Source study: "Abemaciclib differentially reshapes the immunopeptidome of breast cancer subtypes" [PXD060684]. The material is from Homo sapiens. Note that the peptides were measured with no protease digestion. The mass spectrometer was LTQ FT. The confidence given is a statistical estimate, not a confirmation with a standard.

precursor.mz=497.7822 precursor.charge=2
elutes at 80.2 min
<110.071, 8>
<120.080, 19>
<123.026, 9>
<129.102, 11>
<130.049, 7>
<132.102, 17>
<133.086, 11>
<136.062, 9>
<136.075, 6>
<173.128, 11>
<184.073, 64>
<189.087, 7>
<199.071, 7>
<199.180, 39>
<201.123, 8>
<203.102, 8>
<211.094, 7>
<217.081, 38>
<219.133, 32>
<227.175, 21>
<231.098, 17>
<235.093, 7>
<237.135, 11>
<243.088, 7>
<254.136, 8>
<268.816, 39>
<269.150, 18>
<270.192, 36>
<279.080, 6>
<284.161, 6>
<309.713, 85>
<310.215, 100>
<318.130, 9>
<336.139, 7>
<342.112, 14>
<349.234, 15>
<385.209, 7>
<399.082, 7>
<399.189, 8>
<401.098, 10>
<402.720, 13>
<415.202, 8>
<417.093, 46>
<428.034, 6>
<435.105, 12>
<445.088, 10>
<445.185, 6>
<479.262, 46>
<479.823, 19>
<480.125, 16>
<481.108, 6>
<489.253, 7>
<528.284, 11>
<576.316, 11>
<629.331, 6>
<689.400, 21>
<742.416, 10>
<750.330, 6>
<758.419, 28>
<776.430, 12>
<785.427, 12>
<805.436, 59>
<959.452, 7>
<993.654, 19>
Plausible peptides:
1. HVLEPLSSL, probability 65%
2. KQGYVLSSI, probability 30%
Different peptides fit this precursor.
Neutral mass: 993.550 Da
Assigned peaks, assuming the first: [(110.07, "immonium H"), (132.10, "y1"), (201.12, "y2-H2O"), (219.13, "y2"), (237.14, "b2"), (479.26, "b4"), (576.32, "b5"), (689.40, "b6"), (758.42, "y7"), (776.43, "b7")]